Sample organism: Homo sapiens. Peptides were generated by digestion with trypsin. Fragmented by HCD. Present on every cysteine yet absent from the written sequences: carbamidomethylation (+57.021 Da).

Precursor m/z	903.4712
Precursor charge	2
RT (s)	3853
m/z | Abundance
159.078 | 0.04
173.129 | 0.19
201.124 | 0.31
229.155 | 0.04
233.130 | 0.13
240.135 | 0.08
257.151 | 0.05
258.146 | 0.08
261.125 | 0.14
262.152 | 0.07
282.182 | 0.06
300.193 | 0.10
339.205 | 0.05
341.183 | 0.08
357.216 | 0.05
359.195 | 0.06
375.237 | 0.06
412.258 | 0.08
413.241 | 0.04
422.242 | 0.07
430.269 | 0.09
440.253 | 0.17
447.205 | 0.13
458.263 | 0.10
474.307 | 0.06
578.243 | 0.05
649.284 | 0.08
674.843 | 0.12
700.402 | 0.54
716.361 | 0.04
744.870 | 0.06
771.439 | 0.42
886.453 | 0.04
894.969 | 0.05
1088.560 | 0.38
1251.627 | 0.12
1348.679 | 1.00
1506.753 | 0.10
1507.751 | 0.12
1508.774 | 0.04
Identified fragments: 262.152 (y2 +SR) | 375.237 (y3 +I) | 474.307 (y4 +V) | 700.402 (y6 +PE) | 771.439 (y7 +A) | 1088.560 (y9 +WM) | 1251.627 (y10 +Y) | 1348.679 (y11 +P) | 674.843 (y11(2+)) | 1506.753 (y13 +GT) | 201.124 (b2 +SL) | 300.193 (b3 +V) | 357.216 (b4 +G) | 458.263 (b5 +T) | 716.361 (y12-H2O(2+)) | 744.870 (y13-H2O(2+)) | 282.182 (b3-H2O) | 339.205 (b4-H2O) | 440.253 (b5-H2O) | 886.453 (b8-H2O) | 173.129 (a2) | 430.269 (a5) | 159.078 (int. GT) | 233.130 (int. PY-CO) | 240.135 (int. VGT-H2O) | 258.146 (int. VGT) | 261.125 (int. PY) | 447.205 (int. PYW) | 578.243 (int. PYWM) | 649.284 (int. PYWMA) | 1507.751 (y13 iso1)
Call: SLVGTPYWMAPEVISR
Confidence: 0.99
PTMs: none
Chemical formula: C83H128N20O23S
Calculated mass: 1804.9182 Da
Error: +5.3 ppm
Intensity explained: 91%
Neutral mass: 1804.928 Da
Order not fixed by the main ion series: S1-L2, W8-M9, P11-E12, S15-R16